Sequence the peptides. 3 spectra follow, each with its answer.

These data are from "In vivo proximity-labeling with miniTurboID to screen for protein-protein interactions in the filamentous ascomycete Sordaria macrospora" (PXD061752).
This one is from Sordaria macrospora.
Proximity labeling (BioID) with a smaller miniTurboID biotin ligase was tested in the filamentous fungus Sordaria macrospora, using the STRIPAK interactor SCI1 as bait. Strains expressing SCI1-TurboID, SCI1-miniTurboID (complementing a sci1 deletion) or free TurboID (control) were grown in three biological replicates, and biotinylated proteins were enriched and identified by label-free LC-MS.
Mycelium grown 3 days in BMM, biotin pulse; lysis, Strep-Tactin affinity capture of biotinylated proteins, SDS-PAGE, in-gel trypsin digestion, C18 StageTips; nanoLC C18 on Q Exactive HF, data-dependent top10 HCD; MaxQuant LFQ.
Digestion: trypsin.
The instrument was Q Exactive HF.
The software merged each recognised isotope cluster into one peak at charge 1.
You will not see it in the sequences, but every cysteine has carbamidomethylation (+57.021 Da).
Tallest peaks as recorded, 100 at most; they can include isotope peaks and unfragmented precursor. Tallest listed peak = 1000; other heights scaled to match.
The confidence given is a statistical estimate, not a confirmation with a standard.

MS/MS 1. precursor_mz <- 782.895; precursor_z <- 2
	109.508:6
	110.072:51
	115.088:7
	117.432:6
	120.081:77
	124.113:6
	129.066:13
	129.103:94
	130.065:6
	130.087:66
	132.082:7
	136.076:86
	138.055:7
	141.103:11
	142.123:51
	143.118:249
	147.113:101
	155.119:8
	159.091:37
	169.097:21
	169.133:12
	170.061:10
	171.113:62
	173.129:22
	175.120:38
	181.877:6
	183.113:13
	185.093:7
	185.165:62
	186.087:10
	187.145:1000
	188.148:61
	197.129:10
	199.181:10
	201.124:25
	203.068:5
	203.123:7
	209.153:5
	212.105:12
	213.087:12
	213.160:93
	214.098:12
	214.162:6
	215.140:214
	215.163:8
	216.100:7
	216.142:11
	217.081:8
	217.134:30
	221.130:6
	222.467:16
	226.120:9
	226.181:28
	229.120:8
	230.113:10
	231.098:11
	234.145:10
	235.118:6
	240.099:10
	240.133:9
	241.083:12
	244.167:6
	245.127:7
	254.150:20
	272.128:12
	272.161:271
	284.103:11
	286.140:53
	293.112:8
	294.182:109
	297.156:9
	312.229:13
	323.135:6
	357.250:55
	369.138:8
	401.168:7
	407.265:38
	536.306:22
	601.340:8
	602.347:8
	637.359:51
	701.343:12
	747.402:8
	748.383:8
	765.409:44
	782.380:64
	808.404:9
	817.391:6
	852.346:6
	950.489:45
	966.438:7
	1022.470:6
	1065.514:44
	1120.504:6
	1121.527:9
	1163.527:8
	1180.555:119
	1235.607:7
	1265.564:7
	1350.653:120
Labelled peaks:
147.11 y1 +K
294.18 y2 +F
407.27 y3 +I
536.31 y4 +E
637.36 y5 +T
765.41 y6 +Q
950.49 y8 +GQ
1065.51 y9 +D
1180.56 y10 +D
1350.65 y12 +GI
215.14 b2 +TI
272.16 b3 +G
129.10 y1-H2O
130.09 y1-NH3
747.40 y6-H2O
748.38 y6-NH3
1163.53 y10-NH3
197.13 b2-H2O
254.15 b3-H2O
187.15 a2
244.17 a3
143.12 int(IG-CO)
171.11 int(IG)
186.09 int(GQ)
201.12 int(ID-CO)
212.11 int(QT-H2O)
213.09 int(TE-H2O)
229.12 int(ID)
230.11 int(QT)
231.10 int(TE)
286.14 int(GID)
401.17 int(GIDD)
120.08 imm. F
188.15 a2 13C
216.14 b2 13C
First choice: TIGIDDGQQTEIFK - 99%
Modifications: none
Calculated monoisotopic mass: 1563.7781 Da
Order not shown by the fragments: T1-I2, G7-Q8

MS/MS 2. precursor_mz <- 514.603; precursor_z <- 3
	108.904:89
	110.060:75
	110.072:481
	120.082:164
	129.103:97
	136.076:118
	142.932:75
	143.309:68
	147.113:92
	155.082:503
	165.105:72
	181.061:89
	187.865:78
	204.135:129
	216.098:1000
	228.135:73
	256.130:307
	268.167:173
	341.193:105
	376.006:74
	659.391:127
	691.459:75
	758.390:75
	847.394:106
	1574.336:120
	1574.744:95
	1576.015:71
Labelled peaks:
147.11 y1 +K
204.14 y2 +G
341.19 y3 +H
847.39 y7
216.10 b2 +SQ
129.10 y1-H2O
155.08 int(PG)
268.17 int(LPG)
110.07 imm. H
136.08 imm. Y
First choice: SQLPGLVDDYLHGK - 90%
Modifications: none
Calculated monoisotopic mass: 1540.7886 Da
Order not shown by the fragments: S1-Q2, L3-V7, D8-L11

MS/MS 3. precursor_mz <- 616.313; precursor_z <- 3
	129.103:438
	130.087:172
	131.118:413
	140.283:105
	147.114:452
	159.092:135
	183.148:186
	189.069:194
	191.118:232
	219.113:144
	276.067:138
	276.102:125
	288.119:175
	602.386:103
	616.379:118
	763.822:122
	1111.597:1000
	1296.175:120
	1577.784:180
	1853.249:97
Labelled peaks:
147.11 y1 +K
1111.60 y10
189.07 b2 +MG
276.10 b3 +S
129.10 y1-H2O
130.09 y1-NH3
191.12 int(AF-CO)
219.11 int(AF)
288.12 int(SEA)
First choice: MGSEAFLPGPIDKEVEK - 90%
Modifications: none
Calculated monoisotopic mass: 1845.9183 Da
Order not shown by the fragments: M1-G2, E4-L7, P8-E16